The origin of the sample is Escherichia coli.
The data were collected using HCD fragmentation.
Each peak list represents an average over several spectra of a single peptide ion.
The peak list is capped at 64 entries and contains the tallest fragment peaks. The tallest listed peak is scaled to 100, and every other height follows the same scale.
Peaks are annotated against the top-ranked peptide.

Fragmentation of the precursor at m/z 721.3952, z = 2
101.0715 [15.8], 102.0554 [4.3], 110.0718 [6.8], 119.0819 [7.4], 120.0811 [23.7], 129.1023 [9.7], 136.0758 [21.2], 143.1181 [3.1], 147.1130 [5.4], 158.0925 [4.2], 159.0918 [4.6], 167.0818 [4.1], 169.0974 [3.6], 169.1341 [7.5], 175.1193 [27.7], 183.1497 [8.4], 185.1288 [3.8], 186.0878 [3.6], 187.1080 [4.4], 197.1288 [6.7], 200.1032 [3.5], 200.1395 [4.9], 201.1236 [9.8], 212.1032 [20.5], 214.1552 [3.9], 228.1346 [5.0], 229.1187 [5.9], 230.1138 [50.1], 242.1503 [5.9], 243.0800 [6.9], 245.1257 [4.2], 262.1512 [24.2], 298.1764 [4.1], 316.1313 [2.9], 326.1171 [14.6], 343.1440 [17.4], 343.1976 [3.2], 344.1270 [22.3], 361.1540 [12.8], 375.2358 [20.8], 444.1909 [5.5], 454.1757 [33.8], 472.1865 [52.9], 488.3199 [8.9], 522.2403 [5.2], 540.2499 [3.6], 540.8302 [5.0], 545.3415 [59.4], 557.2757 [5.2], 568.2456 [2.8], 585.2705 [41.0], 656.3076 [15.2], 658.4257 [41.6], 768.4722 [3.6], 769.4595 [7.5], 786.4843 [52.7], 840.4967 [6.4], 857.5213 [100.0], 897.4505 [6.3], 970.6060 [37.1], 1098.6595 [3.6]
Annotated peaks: 175.12 y1+ +R | 262.15 y2+ +S | 375.24 y3+ +L | 488.32 y4+ +L | 545.34 y5+ +G | 658.43 y6+ +L | 786.48 y7+ +Q | 857.52 y8+ +A | 970.61 y9+ +L | 1098.66 y10+ +Q | 243.08 b2+ +Q(pyro)M | 344.13 b3+ +T | 472.19 b4+ +Q | 585.27 b5+ +L | 656.31 b6+ +A | 897.45 b8+ +QL | 158.09 y1-NH3+ | 245.13 y2-NH3+ | 768.47 y7-H2O+ | 769.46 y7-NH3+ | 840.50 y8-NH3+ | 540.83 y10-H2O++ | 326.12 b3-H2O+ | 454.18 b4-H2O+ | 568.25 b5-NH3+ | 316.13 a3+ | 444.19 a4+ | 557.28 a5+ | 185.13 int LA | 200.10 int AQ | 201.12 int LS | 212.10 int TQ-H2O | 214.16 int QL-CO | 230.11 int TQ | 242.15 int QL | 343.14 int MTQ-H2O | 343.20 int TQL | 361.15 int MTQ | 101.07 imm Q
Likeliest peptide: Q(pyro)MTQLAQLGLLSR
Estimated probability: 0.99
Taxon: Escherichia coli | Residues the ladder does not order: Q1-M2